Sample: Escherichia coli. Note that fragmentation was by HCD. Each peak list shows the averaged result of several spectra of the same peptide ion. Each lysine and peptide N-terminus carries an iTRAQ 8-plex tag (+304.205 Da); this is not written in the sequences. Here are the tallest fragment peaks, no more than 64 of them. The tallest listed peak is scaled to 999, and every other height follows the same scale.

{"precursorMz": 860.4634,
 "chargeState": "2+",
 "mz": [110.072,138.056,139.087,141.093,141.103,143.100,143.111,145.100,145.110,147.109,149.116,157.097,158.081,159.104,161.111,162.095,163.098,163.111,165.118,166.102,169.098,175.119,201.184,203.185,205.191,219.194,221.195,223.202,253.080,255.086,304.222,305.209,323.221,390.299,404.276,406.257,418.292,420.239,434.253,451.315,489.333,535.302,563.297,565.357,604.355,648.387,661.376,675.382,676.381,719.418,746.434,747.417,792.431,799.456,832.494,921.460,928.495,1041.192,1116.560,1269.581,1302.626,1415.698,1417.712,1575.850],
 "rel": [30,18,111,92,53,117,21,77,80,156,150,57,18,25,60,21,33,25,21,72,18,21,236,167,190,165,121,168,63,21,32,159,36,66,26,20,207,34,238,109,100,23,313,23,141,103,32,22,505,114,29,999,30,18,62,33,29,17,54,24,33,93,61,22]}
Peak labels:
y1+ 451.315
y2+ 565.357
y4+ 799.456
y5+ 928.495
y7+ 1116.560
y9+ 1302.626
b1+ 418.292
b2+ 489.333
b3+ 604.355
b4+ 661.376
b6+ 921.460
b9+ 1269.581
a1+ 390.299
cleaved tag 305.209
Call: LADGMESFNK - strong, 90%
Explained intensity: 17% | From protein: Fumarate hydratase class II (fumC, P05042) | Protein positions: 376-385 | Organism: Escherichia coli | Residues the ladder does not order: S7-F8